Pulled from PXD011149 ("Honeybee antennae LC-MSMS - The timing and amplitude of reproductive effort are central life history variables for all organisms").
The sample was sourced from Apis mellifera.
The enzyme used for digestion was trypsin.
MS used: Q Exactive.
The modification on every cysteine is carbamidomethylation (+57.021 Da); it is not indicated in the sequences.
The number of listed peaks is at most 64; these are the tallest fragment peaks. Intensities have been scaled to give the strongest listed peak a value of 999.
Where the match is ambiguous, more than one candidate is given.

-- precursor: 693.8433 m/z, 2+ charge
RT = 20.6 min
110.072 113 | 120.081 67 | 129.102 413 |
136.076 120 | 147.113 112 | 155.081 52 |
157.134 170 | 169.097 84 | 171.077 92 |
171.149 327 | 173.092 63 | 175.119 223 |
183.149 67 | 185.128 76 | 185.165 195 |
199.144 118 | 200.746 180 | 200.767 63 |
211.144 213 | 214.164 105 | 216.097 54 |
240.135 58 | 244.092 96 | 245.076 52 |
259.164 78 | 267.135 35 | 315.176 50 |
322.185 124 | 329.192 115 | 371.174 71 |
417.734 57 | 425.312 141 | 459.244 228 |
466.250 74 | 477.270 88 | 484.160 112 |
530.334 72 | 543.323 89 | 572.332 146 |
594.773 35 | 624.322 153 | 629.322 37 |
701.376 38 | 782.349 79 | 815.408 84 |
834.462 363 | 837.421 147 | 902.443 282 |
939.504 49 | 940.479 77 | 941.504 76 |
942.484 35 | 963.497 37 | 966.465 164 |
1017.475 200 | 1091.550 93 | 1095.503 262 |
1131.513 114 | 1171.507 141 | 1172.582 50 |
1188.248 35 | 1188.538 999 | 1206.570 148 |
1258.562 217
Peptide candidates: {"VVGNDSNEIHFR": "99%"}
Precursor error: +2.4 ppm
Backbone bonds with an ion: 10 of 11
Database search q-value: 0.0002
Measured neutral mass: 1385.672 Da
Fragment matches: 175.119 y1, 322.185 y2, 459.244 y3, 572.332 y4, 701.376 y5, 815.408 y6, 902.443 y7, 1017.475 y8, 1131.513 y9, 1188.538 y10, 594.773 y10^2, 199.144 b2, 1171.507 y10-NH3, 171.149 a2, 110.072 imm. H, 120.081 imm. F